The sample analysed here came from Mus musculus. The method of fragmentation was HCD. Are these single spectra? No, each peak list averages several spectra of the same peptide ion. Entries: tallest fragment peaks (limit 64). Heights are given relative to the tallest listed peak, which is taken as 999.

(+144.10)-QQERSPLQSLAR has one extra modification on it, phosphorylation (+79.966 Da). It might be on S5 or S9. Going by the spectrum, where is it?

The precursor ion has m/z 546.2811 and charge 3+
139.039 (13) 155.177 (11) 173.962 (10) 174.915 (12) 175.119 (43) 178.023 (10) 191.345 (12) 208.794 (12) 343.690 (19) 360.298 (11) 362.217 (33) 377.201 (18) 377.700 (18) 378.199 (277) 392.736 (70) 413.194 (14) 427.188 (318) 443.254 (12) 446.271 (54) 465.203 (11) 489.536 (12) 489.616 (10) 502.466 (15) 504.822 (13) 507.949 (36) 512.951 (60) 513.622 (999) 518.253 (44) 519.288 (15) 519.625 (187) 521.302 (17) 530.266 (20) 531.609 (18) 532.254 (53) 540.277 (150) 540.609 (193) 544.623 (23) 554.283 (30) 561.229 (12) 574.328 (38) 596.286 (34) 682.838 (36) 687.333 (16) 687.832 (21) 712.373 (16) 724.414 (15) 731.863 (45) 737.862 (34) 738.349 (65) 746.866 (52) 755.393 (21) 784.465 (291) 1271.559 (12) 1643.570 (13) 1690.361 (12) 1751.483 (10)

The site is S5, that is, (+144.10)-QQERS(+79.97)PLQSLAR. y7++ at 392.736, b5++ at 427.188 and y7 at 784.465: consistent with S5, not with S9.

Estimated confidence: secure
Fragment matches: y1 = 175.119 | b4++ = 343.690 | b5-H3PO4++ = 378.199 | y7++ = 392.736 | b5++ = 427.188 | y4 = 446.271 | precursor-H3PO4+++ = 513.622 | b3 = 530.266 | b7++ = 532.254 | precursor-H2O+++ = 540.277 | precursor-NH3+++ = 540.609 | y9++ = 554.283 | y5 = 574.328 | b8++ = 596.286 | y11++ = 682.838 | b10-H2O++ = 687.333 | b10-NH3++ = 687.832 | b11++ = 731.863 | b5-H3PO4 = 755.393 | y7 = 784.465